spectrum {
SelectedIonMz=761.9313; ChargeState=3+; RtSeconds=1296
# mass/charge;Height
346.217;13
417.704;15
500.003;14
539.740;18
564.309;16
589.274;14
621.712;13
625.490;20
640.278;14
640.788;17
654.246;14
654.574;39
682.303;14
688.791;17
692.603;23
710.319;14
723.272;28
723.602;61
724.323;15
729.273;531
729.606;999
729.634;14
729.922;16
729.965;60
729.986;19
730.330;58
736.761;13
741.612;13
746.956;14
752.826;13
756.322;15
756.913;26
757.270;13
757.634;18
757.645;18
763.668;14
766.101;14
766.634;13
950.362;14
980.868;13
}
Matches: {"[Acetyl]-S[Phospho]NGY[Phospho]EDHMAEDC[Carbamidomethyl]RGDIGR": "uncertain, 60%"}
Neutral mass: 2282.772 Da
Peak annotations:
- parent-98^3+ isotope, 729.606
- parent-98^3+, 729.273
- y16^3+, 654.246
- y11^2+, 640.278
- y16^2+, 980.868

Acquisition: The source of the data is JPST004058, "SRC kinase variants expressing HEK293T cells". Sample species: Homo sapiens. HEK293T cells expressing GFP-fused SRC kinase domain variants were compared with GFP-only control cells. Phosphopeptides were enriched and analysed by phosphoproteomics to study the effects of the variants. Sample conditions: strain: HEK293T; material: cell lysate; extract: TiO2 phosphopeptide enrichment. The enzyme used for digestion was trypsin.